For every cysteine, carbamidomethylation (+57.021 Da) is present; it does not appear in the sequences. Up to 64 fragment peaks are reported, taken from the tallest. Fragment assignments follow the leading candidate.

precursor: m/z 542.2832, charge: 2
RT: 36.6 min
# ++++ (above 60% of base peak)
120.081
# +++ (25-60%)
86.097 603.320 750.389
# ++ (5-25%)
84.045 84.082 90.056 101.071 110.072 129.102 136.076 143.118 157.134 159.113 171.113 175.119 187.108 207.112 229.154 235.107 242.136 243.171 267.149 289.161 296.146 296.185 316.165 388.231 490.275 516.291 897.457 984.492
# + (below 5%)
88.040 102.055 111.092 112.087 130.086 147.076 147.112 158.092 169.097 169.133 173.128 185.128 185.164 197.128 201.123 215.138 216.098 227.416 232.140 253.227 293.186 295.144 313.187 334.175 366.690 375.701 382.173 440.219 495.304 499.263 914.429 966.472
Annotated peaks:
120.081	imm(F)
603.320	y6+
750.389	y7+
897.457	y8+
159.113	a2+
267.149	int FF-CO
984.492	y9+
187.108	b2+
289.161	y3+
316.165	b3-H2O+
207.112	int SF-CO
175.119	y1+
388.231	y4+
516.291	y5+
235.107	int SF
101.071	imm(Q)
84.045	imm(Q-NH3)
169.097	b2-H2O+
295.144	int FF
334.175	b3+
216.098	int SQ
499.263	y5-NH3+
112.087	imm(R-NH3)
158.092	y1-NH3+
382.173	int SFF
966.472	y9-H2O+
366.690	y7-H2O++
232.140	y2+
375.701	y7++
Putative peptide: VSFFSQVGGR
Assignment confidence: 0.99
Lower-ranked matches: none in contention
PTMs: none; Chemical formula: C49H74N14O14; Backbone bonds with an ion: 9 of 9; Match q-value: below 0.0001; Protein match: Alpha-amylase (MXAN_5374, Q1D1E9); Taxon: Myxococcus xanthus; Order not shown by the fragments: none

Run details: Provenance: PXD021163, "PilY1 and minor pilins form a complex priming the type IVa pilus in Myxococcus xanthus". The specimen is from Myxococcus xanthus DK 1622. Sample details: strain: DK1622 derivative. enzyme=trypsin. Data acquired on Q Exactive.